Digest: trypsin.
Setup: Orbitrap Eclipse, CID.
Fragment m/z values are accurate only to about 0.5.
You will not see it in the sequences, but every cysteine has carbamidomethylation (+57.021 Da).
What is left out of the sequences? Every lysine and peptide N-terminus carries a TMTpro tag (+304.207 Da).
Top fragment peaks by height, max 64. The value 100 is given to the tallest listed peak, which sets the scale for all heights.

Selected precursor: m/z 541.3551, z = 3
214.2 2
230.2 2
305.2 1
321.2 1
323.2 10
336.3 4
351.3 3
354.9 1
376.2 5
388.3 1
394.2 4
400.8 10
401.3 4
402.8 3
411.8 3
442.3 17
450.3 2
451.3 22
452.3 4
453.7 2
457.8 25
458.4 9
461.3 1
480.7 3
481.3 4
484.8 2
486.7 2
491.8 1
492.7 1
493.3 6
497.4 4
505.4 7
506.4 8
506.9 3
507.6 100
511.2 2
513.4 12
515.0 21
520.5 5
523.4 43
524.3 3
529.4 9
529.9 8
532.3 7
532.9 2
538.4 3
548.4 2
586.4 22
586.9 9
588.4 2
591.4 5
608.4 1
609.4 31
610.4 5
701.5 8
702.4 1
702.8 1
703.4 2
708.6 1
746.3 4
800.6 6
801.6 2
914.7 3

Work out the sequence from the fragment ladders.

Charge 3+ and m/z 541.3551 put the neutral mass of the precursor at 1621.043 Da.

y-ion series, C-terminus onward, starting at 19.018 (water plus a proton):
y1 451.3: +432.3 = K(+304.21)
y2 538.4: +87.1 = S
y3 609.4: +71.0 = A
The gap from the last y ion to the whole peptide (MH+) is 1012.7, which corresponds to an open gap

b-ion ladder, read starting at the N-terminus, from a single proton (1.007):
b1 376.2: +375.2 = A with the terminal +304.21
b3 588.4: +212.2 = maybe D + P, or L/I + V; order not shown
b4 701.5: +113.1 = L/I
b5 800.6: +99.1 = V
b6 914.7: +114.1 = N

From b 914.7, y 609.4 and the neutral mass: 99.0 = V

These singly charged ions give only part of the sequence: A[gap 212.2]LVNVASK. Any L could be I.

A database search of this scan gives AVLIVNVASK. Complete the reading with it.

VL weighs 212.152, for the gap of 212.2.
Whole peptide: calculated 1621.042 Da, measured 1621.043.

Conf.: very likely
Next best: AVLLVNVASK, long shot
Fragment annotation under the best match: 507.6 b7++, 609.4 y3, 457.8 b6++, 451.3 y1, 586.4 b9++, 400.8 b5++, 701.5 b4, 800.6 b5, 610.4 y3 13C, 591.4 y3-H2O, 376.2 b1, 538.4 y2, 914.7 b6, 411.8 y5++, 588.4 b3, 801.6 b5 13C, 702.4 b4 13C